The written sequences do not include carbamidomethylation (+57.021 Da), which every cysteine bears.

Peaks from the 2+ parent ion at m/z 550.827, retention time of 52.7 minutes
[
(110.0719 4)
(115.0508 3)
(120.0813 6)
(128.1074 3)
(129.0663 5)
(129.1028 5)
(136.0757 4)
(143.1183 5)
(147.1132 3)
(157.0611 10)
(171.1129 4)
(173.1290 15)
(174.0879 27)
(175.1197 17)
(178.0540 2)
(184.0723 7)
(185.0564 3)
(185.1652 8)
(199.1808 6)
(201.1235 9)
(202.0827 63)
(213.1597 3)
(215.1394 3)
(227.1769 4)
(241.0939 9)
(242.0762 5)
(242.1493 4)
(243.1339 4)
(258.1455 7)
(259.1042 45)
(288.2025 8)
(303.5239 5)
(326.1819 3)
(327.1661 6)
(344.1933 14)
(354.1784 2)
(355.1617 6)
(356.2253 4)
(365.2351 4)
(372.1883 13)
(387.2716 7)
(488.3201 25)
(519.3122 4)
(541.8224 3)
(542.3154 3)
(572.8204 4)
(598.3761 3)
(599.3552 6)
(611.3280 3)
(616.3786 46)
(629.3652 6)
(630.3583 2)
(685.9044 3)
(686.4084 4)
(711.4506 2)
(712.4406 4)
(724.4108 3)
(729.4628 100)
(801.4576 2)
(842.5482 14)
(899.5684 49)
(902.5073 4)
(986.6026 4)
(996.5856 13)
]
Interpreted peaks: 175.1197 y1, 288.2025 y2, 387.2716 y3, 488.3201 y4, 616.3786 y5, 729.4628 y6, 365.2351 y6^2+, 842.5482 y7, 899.5684 y8, 986.6026 y9, 202.0827 b2, 259.1042 b3, 372.1883 b4, 599.3552 y5-NH3, 711.4506 y6-H2O, 712.4406 y6-NH3, 184.0723 b2-H2O, 185.0564 b2-NH3, 241.0939 b3-H2O, 242.0762 b3-NH3, 354.1784 b4-H2O, 355.1617 b4-NH3, 174.0879 a2, 344.1933 a4, 541.8224 p-H2O^2+, 542.3154 p-NH3^2+, 143.1183 internal GI-CO, 171.1129 internal GI, 173.1290 internal TV-CO, 185.1652 internal VL-CO, 199.1808 internal IL-CO, 201.1235 internal TV, 213.1597 internal VL, 227.1769 internal IL, 242.1493 internal LQ, 258.1455 internal SGI
Best hit: NSGILQTVLR
ID confidence: near certain, 99%
Calculated mass: 1099.6350 Da
Matched intensity: 82%
Bonds covered: 9 of 9
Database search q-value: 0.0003
Observed mass: 1099.639 Da
Order not fixed by the main ion series: none

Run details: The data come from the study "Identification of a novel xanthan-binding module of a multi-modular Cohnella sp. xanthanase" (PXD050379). Taxon: Cohnella sp. A xanthan-degrading Cohnella sp. isolate from spoiled food thickener was grown on LB, glucose mineral medium or xanthan mineral medium. Culture supernatant secretomes (three biological replicates per medium) were compared by label-free proteomics to find xanthan-induced enzymes, leading to the xanthanase CspXan9 and its novel CBM66 xanthan-binding module. Sample conditions: strain: 56 VKM B-36720; genome: JAZDQE000000000; material: culture supernatant (secretome); extract: in-gel tryptic digest. Protein digestion was performed with trypsin. Instrument and fragmentation method: Q Exactive HF, HCD.